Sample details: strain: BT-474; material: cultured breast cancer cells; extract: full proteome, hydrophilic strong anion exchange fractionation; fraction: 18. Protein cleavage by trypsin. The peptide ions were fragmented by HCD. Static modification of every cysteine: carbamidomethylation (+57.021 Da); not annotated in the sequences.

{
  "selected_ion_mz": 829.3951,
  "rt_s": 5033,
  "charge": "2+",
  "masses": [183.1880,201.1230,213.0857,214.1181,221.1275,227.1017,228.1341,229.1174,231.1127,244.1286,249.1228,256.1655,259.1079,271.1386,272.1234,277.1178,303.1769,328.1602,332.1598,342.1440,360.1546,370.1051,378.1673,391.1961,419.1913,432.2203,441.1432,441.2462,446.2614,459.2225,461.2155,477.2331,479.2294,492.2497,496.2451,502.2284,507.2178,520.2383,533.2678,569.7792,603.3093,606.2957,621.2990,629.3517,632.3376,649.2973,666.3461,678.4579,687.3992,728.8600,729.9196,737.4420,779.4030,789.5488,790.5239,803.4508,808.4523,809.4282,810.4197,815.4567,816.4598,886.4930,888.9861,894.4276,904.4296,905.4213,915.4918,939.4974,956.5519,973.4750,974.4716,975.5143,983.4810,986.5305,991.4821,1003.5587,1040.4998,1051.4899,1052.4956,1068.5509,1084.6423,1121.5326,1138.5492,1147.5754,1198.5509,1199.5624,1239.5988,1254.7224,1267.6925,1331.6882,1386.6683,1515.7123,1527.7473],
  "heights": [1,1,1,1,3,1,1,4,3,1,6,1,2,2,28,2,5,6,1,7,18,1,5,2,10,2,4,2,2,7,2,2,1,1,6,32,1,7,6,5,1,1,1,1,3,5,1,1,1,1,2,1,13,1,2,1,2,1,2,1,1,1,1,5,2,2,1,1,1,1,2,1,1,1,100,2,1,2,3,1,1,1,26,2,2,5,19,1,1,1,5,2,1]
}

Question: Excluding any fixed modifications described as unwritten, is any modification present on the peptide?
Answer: Yes. Mods: carbamylation on the N-terminus.

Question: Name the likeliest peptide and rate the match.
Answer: {"[Carbamyl]-VEFTFPDFVTEGAR": "secure"}

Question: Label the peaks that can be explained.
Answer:
y3: 303.18
y4: 432.22
y5: 533.27
y6: 632.34
y7: 779.40
y8: 894.43
y9: 991.48
y9^2: 496.25
y10: 1138.55
y10^2: 569.78
y11: 1239.60
y12: 1386.67
y13: 1515.71
b2: 272.12
b3: 419.19
b4: 520.24
y9-18: 973.48
y10-17: 1121.53
b4-18: 502.23
b5-18: 649.30
a2: 244.13
a3: 391.20
internal-VT: 201.12
internal-PD: 213.09
internal-FT-28: 221.13
internal-FT-18: 231.11
internal-FT: 249.12
internal-EF-18: 259.11
internal-EF: 277.12
internal-FPD: 360.15
internal-EFT: 378.17
internal-PDFV: 459.22
internal-FVTE: 477.23
y9-18+i: 974.47

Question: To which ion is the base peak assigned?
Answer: Peak at m/z 991.4821, assigned y9: the last 9 residues (PDFVTEGAR), charge 1+.

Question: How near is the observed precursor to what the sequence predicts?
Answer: The m/z calculates to 829.3965, so the error is -1.7 ppm.

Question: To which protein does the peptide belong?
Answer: Aurora kinase A (AURKA, O14965), residues 344 to 357.